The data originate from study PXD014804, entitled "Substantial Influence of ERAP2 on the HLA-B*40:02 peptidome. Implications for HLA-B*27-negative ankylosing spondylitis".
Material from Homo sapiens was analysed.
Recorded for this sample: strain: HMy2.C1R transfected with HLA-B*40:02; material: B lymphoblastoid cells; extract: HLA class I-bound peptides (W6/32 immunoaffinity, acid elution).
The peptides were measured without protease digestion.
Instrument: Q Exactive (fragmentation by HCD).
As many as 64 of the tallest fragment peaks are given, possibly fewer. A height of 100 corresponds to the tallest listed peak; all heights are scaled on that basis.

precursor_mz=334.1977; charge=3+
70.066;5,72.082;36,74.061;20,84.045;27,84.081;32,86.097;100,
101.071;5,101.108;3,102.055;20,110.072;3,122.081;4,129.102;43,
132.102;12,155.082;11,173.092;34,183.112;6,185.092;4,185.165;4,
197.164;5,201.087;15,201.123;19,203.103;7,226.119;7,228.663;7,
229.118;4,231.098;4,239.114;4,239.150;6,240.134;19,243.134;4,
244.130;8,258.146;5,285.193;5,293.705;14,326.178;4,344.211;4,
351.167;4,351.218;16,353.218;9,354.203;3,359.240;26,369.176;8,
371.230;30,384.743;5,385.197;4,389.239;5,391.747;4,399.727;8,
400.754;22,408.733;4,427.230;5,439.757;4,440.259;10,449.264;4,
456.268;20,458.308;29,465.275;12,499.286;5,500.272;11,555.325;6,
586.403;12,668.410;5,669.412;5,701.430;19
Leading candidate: AEVDKVARL
Confidence in the match: confident, 99%
Elemental formula: C43H77N13O14; Error: -0.0 ppm; Bond coverage: 7 of 8; Protein's organism: Homo sapiens; Stretches of unproven order: A7-R8
Matched peaks:
y1	132.102
y3	359.240
y4	458.308
y5	586.403
y5++	293.705
y6	701.430
y6++	351.218
y7++	400.754
y8++	465.275
b2	201.087
y5-NH3++	285.193
y7-H2O++	391.747
y8-H2O++	456.268
a2	173.092
int(EV-CO)	201.123
int(EV)	229.118
int(DK)	244.130
Imm-V	72.082
Imm-E-H2O	84.045
Imm-K-NH3	84.081
Imm-L/I	86.097
Imm-K	101.108
Imm-E	102.055